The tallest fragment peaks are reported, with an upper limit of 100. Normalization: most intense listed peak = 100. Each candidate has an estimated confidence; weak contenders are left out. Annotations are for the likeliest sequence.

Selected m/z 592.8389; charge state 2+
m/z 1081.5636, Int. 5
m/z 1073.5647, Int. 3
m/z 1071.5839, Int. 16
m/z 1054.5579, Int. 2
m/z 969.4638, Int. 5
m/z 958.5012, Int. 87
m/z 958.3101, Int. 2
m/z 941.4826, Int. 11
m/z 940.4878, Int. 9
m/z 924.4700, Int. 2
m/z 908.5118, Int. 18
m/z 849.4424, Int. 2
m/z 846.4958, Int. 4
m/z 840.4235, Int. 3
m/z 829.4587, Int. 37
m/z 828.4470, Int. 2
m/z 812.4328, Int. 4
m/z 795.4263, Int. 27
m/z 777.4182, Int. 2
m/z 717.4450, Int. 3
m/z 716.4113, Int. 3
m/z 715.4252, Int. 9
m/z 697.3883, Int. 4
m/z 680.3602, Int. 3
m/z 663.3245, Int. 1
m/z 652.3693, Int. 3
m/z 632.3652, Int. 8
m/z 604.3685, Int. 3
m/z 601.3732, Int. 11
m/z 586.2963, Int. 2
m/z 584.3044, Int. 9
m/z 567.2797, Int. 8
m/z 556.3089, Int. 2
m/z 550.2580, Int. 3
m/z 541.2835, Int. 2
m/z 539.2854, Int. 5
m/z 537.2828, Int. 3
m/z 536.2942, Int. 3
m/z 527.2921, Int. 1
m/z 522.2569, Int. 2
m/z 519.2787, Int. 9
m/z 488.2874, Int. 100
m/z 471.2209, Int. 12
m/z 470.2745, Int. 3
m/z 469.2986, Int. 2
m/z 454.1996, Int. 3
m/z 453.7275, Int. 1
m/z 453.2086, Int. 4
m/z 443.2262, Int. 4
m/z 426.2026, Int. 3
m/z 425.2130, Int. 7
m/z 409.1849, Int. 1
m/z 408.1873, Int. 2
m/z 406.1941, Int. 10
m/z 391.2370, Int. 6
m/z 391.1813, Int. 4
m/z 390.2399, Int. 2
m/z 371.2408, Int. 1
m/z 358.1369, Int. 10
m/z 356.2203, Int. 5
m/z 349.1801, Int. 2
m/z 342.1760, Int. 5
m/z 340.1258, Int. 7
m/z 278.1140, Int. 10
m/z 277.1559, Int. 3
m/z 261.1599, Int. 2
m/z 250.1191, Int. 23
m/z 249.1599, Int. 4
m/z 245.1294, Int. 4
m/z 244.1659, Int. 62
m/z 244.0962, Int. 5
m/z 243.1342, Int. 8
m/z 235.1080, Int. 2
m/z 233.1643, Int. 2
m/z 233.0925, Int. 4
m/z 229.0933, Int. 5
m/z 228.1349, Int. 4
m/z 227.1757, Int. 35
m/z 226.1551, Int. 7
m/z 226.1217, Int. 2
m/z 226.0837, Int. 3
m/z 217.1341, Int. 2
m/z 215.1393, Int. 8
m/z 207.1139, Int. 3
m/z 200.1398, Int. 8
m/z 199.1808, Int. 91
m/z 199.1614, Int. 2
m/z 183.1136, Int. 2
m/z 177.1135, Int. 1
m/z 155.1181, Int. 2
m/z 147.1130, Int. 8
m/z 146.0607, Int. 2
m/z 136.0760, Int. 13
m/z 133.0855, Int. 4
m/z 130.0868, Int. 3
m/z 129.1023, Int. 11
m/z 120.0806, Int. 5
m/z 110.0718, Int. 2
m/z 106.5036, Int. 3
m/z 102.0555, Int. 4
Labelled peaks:
147.1130  y1
244.1659  y2
391.2370  y3
488.2874  y4
601.3732  y5
829.4587  y7
958.5012  y8
1071.5839  y9
536.2942  y9++
227.1757  b2
356.2203  b3
584.3044  b5
697.3883  b6
129.1023  y1-H2O
130.0868  y1-NH3
226.1551  y2-H2O
470.2745  y4-H2O
812.4328  y7-NH3
940.4878  y8-H2O
941.4826  y8-NH3
1054.5579  y9-NH3
527.2921  y9-H2O++
567.2797  b5-NH3
680.3602  b6-NH3
777.4182  b7-NH3
199.1808  a2
556.3089  a5
200.1398  int NI-CO
215.1393  int LE-CO
217.1341  int PF-CO
228.1349  int NI
229.0933  int NN
243.1342  int LE
245.1294  int PF
340.1258  int ENN-H2O
342.1760  int NNI
358.1369  int ENN
471.2209  int LENN
102.0555  E immonium
120.0806  F immonium
Hits:
1. LLENNIPFPK, probability 0.99
Modifications: none | Calculated monoisotopic mass: 1183.6601 Da | Error: +2.6 ppm | Explained intensity: 70% | Bond coverage: 8 of 9 | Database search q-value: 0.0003 | Species: Cellulophaga lytica | Precursor neutral mass: 1183.663 Da | Termini: one end was not made by the enzyme | Order taken from the database: none

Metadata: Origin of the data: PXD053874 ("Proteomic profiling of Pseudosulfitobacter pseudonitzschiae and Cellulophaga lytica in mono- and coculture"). The study covers Cellulophaga lytica and Pseudosulfitobacter pseudonitzschiae. Sample conditions: material: cells from agar colonies; medium: RMAR agar (1.2% agar). Protein cleavage by trypsin. Instrument: Orbitrap Exploris 480; fragmentation: HCD.